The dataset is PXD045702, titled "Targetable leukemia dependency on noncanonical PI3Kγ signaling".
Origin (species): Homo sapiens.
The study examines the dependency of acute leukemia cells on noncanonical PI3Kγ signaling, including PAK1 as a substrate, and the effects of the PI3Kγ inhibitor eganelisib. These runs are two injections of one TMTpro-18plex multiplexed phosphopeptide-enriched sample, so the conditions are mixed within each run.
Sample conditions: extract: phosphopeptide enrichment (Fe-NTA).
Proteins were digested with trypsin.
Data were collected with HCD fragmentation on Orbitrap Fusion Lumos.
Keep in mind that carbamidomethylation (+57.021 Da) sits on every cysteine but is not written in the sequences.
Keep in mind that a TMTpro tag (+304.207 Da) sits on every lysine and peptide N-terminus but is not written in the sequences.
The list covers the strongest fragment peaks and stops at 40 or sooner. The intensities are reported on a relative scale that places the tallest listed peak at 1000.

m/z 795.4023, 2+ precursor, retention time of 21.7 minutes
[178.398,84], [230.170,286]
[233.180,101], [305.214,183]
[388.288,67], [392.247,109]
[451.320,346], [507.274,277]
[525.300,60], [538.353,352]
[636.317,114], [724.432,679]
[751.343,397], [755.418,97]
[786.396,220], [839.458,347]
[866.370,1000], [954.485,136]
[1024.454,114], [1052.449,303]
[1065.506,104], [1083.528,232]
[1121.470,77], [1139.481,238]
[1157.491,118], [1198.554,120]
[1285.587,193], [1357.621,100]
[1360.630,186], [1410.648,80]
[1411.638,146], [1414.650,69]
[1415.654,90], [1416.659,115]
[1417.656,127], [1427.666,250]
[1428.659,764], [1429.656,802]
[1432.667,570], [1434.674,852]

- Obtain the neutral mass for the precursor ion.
  Take the m/z, subtract 1.00728, multiply what remains by 2, and you get 1588.790 Da.

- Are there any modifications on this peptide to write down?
  No, there is none to report.

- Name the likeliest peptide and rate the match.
  SDEDDWSK, 99%

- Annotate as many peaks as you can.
  866.370 b5; 724.432 y3; 751.343 b4; 538.353 y2; 839.458 y4; 451.320 y1; 1052.449 b6; 507.274 b2; 1139.481 b7; 1083.528 y6; 786.396 p-18(2+); 305.214 cleaved tag; 954.485 y5; 1198.554 y7; 636.317 b3; 1024.454 a6; 392.247 b1; 1121.470 b7-18

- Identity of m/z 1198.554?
  m/z 1198.554 represents y7, namely the last 7 residues (DEDDWSK), charge 1+.

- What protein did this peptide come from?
  ATP-dependent RNA helicase DDX3X (DDX3X, O00571), residues 131 to 138.

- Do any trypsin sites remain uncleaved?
  Missed sites: 0.